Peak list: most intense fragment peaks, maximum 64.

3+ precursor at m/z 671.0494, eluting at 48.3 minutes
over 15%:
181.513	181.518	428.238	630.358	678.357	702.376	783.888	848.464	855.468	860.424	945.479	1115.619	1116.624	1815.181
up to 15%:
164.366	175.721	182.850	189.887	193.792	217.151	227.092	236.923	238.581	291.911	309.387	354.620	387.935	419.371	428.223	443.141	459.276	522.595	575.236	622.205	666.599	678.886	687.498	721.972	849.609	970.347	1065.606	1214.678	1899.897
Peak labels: 630.358 -> y5, 855.468 -> y7, 428.238 -> y7++, 1065.606 -> y9, 678.886 -> y12++
Peptide call: AAIAALSGPPPPLPQQQVQK
Conf.: 60%
Other contenders: nothing close
Precursor neutral mass: 2010.126 Da

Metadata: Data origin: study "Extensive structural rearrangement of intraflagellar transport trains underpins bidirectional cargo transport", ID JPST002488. Sample: Chlamydomonas reinhardtii. Sample details: strain: CC-4422 (dhc1b-3, mt+); genotype: dhc1b-3 temperature-sensitive dynein-2 heavy chain mutant; material: cilia; treatment: 34 °C for 10 hours, in situ DSSO cross-linking; medium: Tris-acetate-phosphate (TAP); extract: DSSO cross-linked peptides, size exclusion chromatography fraction; fraction: SEC C4. For digestion, trypsin was used. The experiment used Orbitrap Eclipse as its mass spectrometer.